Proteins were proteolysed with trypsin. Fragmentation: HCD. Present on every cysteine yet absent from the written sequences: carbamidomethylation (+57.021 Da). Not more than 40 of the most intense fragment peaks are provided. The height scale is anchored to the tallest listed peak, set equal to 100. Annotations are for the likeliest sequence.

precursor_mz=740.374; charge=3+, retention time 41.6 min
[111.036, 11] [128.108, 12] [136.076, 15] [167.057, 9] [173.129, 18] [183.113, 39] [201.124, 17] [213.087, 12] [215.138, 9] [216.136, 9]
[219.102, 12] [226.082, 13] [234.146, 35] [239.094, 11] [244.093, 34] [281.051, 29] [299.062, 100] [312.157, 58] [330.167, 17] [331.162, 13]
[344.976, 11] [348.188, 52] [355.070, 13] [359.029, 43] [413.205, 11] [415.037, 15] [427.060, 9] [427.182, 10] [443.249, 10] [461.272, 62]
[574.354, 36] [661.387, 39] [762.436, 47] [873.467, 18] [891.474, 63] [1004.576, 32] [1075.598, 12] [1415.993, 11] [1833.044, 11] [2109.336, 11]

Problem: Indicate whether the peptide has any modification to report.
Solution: No, there is none to report.

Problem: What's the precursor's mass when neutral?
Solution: In daltons, 2218.100, from (m/z − 1.00728) × 3.

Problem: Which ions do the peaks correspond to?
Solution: y2 +SK at 234.15 | y3 +N at 348.19 | y4 +L at 461.27 | y5 +I at 574.35 | y6 +S at 661.39 | y7 +T at 762.44 | y8 +E at 891.47 | y9 +I at 1004.58 | y10 +A at 1075.60 | b2 +VT at 201.12 | b3 +E at 330.17 | b4 +L at 443.25 | y2-H2O at 216.14 | y3-NH3 at 331.16 | y8-H2O at 873.47 | b2-H2O at 183.11 | b3-H2O at 312.16 | a2 at 173.13 | int(DQ) at 244.09

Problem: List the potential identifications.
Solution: VTELSDQQDQAIETSILNSK
Confidence: secure